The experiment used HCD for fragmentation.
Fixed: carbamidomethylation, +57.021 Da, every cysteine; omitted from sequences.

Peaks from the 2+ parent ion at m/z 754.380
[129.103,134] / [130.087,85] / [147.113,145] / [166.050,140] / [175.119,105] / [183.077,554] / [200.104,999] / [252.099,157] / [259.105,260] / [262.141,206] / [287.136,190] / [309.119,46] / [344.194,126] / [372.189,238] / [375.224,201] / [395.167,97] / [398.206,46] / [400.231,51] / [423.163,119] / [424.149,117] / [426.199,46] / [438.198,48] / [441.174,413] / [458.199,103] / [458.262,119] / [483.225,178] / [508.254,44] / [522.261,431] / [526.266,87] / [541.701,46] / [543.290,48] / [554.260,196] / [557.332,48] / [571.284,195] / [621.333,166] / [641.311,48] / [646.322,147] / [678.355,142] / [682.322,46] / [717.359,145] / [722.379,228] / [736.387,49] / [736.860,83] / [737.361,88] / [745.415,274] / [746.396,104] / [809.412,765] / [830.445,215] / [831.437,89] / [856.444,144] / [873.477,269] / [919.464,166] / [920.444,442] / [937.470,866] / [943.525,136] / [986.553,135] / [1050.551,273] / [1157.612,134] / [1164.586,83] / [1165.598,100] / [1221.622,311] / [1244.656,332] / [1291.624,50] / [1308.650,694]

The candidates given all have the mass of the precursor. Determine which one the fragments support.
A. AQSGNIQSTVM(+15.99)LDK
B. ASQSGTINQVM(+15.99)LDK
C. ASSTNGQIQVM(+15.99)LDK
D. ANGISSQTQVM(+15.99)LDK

A, AQSGNIQSTVM(+15.99)LDK.

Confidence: very strong, 99%
Fragment assignments:
129.103	y1-H2O
130.087	y1-NH3
147.113	y1
183.077	b2-NH3
200.104	b2
259.105	int. SGN
262.141	y2
287.136	b3
372.189	int. SGNI
375.224	y3
441.174	b5-NH3
458.199	b5
458.262	y4-CH4SO
522.261	y4
543.290	a6
554.260	b6-NH3
557.332	y5-CH4SO
571.284	b6
621.333	y5
646.322	y12-NH3 2+
682.322	b7-NH3
722.379	y6
745.415	y7-CH4SO
809.412	y7
919.464	y8-H2O
920.444	y8-NH3
937.470	y8
986.553	y9-CH4SO
1050.551	y9
1164.586	y10
1165.598	y10 13C
1221.622	y11
1244.656	y12-CH4SO
1291.624	y12-NH3
1308.650	y12